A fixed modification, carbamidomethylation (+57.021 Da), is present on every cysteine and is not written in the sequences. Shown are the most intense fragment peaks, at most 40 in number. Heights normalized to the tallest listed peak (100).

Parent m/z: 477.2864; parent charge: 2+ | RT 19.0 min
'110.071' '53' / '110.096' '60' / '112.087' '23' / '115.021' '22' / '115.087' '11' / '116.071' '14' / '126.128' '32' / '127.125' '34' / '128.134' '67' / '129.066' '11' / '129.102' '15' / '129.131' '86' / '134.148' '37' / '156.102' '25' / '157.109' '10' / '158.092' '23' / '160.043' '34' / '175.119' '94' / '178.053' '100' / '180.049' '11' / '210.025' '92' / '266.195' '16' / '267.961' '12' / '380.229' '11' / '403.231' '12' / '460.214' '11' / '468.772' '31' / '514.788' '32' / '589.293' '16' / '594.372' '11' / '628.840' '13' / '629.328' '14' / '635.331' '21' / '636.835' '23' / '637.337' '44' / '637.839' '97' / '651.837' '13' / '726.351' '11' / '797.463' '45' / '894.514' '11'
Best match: RPVLQQGR
P(correct): 70%
Neutral mass: 952.558 Da
Identified fragments: R-NH3 immonium = 112.087, y(1)-H2O = 157.109, y(1)-NH3 = 158.092, y(1) = 175.119, p-NH3^2+ = 468.772, b(5) = 594.372, y(7) = 797.463

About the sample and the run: The study covers Acyrthosiphon pisum and Mus musculus. Sample conditions: material: tissue membrane protein fraction (pooled TMT mix of six tissues); tmt channels: kidney, heart, brain, liver, brown adipose tissue, white adipose tissue (2 replicates each), tissue mixture; extract: SDC-ACE enriched de-palmitoylated peptides; method: TMTpro labelling, high pH RP fractionation, Orbitrap Exploris 480, HCD; fraction: high pH fraction 01. The peptides result from digestion with trypsin. Ion dissociation was performed by HCD.